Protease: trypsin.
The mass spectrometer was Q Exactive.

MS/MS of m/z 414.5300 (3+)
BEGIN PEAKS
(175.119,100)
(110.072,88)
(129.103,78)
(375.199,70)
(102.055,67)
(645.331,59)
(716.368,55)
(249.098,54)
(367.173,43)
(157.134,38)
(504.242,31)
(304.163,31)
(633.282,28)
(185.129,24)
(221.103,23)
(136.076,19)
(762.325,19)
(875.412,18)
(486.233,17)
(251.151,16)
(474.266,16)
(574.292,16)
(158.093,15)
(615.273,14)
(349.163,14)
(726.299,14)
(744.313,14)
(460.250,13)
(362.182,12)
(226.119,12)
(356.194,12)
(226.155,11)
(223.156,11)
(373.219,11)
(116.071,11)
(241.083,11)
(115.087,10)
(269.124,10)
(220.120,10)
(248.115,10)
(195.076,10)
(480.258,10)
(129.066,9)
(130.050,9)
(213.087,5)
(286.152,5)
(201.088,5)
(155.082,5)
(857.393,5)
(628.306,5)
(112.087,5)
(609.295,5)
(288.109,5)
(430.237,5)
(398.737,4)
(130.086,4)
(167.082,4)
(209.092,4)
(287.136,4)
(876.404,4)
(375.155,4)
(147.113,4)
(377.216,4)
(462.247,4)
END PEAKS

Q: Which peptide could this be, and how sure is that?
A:
1) TQHIEEEAER (99%)

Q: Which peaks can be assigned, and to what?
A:
175.119 y(1)
110.072 immonium H
375.199 y(3)
102.055 immonium E
367.173 b(3)
504.242 y(4)
304.163 y(2)
633.282 y(5)
762.325 y(6)
875.412 y(7)
486.233 y(4)-H2O
251.151 HI internal
158.093 y(1)-NH3
615.273 y(5)-H2O
349.163 b(3)-H2O
744.313 y(6)-H2O
223.156 HI-CO internal
480.258 b(4)
213.087 b(2)-NH3
286.152 y(2)-H2O
201.088 EA internal
857.393 y(7)-H2O
112.087 immonium R-NH3
609.295 b(5)
287.136 y(2)-NH3
462.247 b(4)-H2O

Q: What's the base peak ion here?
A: The identity of the m/z 175.119 peak is y(1): the last residue (R), charge 1+.

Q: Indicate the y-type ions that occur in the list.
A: y1, y2, y3, y4, y5, y6 and y7.

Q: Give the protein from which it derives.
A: Fatty acid synthase subunit alpha (cel-1, V5IMT9), residues 1462 to 1471.

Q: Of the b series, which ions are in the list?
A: b3, b4 and b5.